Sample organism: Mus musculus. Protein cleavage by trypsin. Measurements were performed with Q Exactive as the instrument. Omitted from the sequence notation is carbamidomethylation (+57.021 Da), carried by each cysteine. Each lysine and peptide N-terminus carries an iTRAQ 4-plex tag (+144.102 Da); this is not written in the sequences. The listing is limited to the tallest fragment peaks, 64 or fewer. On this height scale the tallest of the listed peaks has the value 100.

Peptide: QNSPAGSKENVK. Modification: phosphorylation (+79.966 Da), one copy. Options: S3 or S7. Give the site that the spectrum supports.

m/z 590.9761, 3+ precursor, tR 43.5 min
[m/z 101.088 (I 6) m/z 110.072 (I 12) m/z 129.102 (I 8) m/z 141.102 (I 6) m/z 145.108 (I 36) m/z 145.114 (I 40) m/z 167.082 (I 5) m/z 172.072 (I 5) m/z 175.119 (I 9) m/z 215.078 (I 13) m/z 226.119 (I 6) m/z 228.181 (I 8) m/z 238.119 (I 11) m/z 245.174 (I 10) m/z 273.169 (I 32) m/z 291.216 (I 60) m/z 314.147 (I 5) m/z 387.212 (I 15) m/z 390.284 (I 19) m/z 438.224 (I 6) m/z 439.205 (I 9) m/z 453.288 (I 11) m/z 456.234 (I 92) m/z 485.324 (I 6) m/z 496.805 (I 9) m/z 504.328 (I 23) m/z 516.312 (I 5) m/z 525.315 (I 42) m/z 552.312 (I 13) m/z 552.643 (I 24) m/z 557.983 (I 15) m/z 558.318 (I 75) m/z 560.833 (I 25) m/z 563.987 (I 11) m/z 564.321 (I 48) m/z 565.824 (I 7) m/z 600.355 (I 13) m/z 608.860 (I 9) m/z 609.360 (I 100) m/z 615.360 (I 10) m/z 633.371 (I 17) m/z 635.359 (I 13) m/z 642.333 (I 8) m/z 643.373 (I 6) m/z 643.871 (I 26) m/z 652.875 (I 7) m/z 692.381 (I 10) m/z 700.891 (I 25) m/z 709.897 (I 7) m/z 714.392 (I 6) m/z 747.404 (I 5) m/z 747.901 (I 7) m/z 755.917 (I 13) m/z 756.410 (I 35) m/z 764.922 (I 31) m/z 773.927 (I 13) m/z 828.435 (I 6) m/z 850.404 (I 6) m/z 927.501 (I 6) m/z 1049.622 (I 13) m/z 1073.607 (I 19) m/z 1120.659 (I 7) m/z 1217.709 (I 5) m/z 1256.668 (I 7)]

With the modification at S3, the peptide reads QNS(+79.97)PAGSKENVK. The assignment to S3 agrees with y7²⁺ at 525.315, y8²⁺ at 560.833 and y9²⁺ at 609.360, while the assignment to S7 does not.

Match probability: 99%
Fragment matches: 609.360 = y9²⁺, 456.234 = b3-H3PO4, 558.318 = parent-H3PO4³⁺, 291.216 = y1, 525.315 = y7²⁺, 145.108 = whole tag, 273.169 = b1, 643.871 = y10-H3PO4²⁺, 560.833 = y8²⁺, 700.891 = y11-H3PO4²⁺, 504.328 = y3, 390.284 = y2, 633.371 = y4, 387.212 = b2, 1049.622 = y7, 600.355 = y9-H2O²⁺, 453.288 = y5²⁺, 245.174 = a1, 615.360 = y4-H2O, 496.805 = y6²⁺, 642.333 = b10-H3PO4²⁺, 1120.659 = y8, 714.392 = internal PAGSKE, 226.119 = internal PAG, 1217.709 = y9, 516.312 = y7-H2O²⁺